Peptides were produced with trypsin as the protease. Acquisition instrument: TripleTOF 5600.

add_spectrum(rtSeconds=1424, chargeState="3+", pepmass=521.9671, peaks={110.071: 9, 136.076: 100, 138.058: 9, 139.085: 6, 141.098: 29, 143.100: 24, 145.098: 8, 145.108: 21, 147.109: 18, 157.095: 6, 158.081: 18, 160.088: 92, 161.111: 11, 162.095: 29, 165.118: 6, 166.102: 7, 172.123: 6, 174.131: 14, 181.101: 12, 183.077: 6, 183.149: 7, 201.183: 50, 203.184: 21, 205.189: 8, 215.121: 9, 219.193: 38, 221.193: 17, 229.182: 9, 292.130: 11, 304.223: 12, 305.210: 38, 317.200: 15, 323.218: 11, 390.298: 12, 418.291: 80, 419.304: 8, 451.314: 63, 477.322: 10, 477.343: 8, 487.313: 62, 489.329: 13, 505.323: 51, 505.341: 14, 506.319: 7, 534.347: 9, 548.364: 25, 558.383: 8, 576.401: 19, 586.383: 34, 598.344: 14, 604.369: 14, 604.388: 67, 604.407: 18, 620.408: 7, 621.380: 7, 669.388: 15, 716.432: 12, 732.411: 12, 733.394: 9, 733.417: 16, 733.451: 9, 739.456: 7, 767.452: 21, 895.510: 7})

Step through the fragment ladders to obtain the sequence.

The 3+ precursor at m/z 521.9671 corresponds to a neutral mass of 1562.879 Da.

y series, C-terminal end first, starting from the mass of water plus a proton (19.018):
y1 451.314: +432.296 = K(+304.21)
y2 598.344: +147.030 = M(+15.99)
y3 669.388: +71.044 = A
Intact peptide (MH+) less the final y ion: 894.50 = residues left unassigned

Start at 1.007 (a proton) and follow the b series from the N-terminus:
b1 418.291: +417.284 = L/I with the terminal +304.21
b2 505.323: +87.032 = S
b3 604.388: +99.065 = V
b4 767.452: +163.064 = Y
b5 895.510: +128.058 = Q
Interval from the last b ion to the full peptide (MH+ less H2O): 650.37 = residues left unassigned

Match = (itraq8)-LSVYQAM(ox)K(itraq8), mass (calc.) = 1562.895 Da. The steps do not tell L from I, so the letters chosen there are not shown by the ladders.

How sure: 99%
Interpreted peaks:
m/z 136.076: Y immonium
m/z 305.210: intact tag
m/z 390.298: a1+
m/z 418.291: b1+
m/z 451.314: y1+
m/z 477.322: a2+
m/z 487.313: b2-H2O+
m/z 505.323: b2+
m/z 534.347: y2-CH4SO+
m/z 576.401: a3+
m/z 586.383: b3-H2O+
m/z 598.344: y2+
m/z 604.388: b3+
m/z 669.388: y3+
m/z 739.456: a4+
m/z 767.452: b4+
m/z 895.510: b5+